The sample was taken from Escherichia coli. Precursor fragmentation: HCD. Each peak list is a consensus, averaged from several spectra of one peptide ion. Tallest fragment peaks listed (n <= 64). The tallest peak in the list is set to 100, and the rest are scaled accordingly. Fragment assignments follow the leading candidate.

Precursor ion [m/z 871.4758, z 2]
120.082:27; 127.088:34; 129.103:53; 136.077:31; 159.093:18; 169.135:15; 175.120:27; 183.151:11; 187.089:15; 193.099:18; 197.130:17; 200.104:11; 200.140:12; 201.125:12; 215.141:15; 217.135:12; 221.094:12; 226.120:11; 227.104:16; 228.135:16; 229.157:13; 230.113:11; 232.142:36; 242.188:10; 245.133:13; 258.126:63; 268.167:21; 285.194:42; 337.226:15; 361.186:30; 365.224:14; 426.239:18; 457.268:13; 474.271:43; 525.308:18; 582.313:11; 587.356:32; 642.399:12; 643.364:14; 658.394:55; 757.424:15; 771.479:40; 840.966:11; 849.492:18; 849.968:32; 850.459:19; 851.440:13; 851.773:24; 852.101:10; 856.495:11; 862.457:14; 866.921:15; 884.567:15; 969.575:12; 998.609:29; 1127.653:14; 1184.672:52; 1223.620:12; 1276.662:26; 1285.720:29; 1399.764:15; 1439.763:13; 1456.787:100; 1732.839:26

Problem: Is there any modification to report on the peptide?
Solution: Yes. What should be reported: carboxylation on K2.

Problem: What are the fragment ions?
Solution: 175.12 [y1], 200.14 [int. NL-CO], 228.14 [int. NL], 230.11 [int. K[Carboxy]G], 232.14 [y2], 268.17 [b2-H2O], 361.19 [y3], 474.27 [y4], 587.36 [y5], 643.36 [y12^2+], 658.39 [y6], 771.48 [y7], 884.57 [y8], 998.61 [y9], 1127.65 [y10], 1184.67 [y11], 1285.72 [y12], 1399.76 [y13], 1439.76 [y14-NH3], 1456.79 [y14]

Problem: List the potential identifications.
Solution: LK[Carboxy]GNTGENLLALLEGR
Conf.: confident

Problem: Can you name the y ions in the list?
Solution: y1, y2, y3, y4, y5, y6, y7, y8, y9, y10, y11, y12, y13 and y14.

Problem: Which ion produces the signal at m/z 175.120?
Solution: m/z 175.120 represents y1, namely the last residue (R), charge 1+.